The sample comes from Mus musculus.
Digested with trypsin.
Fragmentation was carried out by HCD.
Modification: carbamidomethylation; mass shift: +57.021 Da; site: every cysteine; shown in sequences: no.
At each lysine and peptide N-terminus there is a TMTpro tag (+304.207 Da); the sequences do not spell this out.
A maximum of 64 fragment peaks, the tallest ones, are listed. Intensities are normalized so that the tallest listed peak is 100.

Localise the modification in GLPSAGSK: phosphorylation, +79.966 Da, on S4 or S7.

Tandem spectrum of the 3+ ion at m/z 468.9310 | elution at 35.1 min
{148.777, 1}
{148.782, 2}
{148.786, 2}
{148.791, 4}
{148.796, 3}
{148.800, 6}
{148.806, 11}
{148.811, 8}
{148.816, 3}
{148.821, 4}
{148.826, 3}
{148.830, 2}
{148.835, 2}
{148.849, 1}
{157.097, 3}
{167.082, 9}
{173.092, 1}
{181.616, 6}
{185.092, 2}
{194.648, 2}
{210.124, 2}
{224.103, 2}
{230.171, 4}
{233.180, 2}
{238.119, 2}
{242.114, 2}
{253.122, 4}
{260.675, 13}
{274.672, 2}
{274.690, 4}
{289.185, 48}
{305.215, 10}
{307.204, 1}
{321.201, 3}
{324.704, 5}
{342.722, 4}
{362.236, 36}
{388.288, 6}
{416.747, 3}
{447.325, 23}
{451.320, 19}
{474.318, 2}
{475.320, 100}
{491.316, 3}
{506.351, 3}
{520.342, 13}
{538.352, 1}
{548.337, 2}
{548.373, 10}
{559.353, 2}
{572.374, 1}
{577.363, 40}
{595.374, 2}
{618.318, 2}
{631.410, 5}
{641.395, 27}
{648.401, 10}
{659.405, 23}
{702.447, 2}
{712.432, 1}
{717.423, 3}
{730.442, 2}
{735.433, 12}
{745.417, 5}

The assignment to S7 agrees with y(2) at 618.318, b(4) at 659.405 and b(5) at 730.442, while the assignment to S4 does not. Site: S7. Peptide: GLPSAGS[+79.9663]K.

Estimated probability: 99%
What each peak is:
  157.097 internal-PS-CO
  167.082 internal-PS-H2O
  185.092 internal-PS
  260.675 y(2)-H3PO4++
  289.185 y(3)-H3PO4++
  305.215 intact tag
  324.704 y(4)-H3PO4++
  362.236 b(1)
  416.747 y(6)-H3PO4++
  447.325 a(2)
  451.320 y(1)
  475.320 b(2)
  520.342 y(2)-H3PO4
  572.374 b(3)
  577.363 y(3)-H3PO4
  618.318 y(2)
  631.410 a(4)
  641.395 b(4)-H2O
  648.401 y(4)-H3PO4
  659.405 b(4)
  702.447 a(5)
  712.432 b(5)-H2O
  730.442 b(5)
  735.433 y(5)-H3PO4